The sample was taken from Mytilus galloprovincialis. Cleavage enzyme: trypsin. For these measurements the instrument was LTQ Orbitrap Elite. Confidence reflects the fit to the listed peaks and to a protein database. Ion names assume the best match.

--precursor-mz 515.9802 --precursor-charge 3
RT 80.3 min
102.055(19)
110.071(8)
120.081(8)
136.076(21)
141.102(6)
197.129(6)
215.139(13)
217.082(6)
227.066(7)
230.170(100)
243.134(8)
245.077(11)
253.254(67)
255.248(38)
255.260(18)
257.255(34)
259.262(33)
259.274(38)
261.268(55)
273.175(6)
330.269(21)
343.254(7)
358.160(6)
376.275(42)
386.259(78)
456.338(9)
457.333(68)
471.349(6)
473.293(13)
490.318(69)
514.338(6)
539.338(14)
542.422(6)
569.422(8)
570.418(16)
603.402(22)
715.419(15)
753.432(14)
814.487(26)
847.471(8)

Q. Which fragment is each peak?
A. [(230.170, "cleaved tag"), (490.318, "y2"), (457.333, "b2"), (376.275, "y1"), (814.487, "b5"), (603.402, "y3"), (102.055, "immonium E"), (570.418, "b3"), (715.419, "y4-NH3"), (473.293, "y2-NH3"), (847.471, "y5"), (358.160, "internal LED"), (542.422, "a3")]

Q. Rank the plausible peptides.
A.
#1 VK(+229.16)LEDELNK(+229.16) (99%)

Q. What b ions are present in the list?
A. b2, b3 and b5.

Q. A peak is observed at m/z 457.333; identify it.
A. The signal at m/z 457.333 corresponds to b2, namely the first 2 residues (VK), charge 1+.

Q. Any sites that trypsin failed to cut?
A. n = 1; after K2.

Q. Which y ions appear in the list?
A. y1, y2, y3 and y5.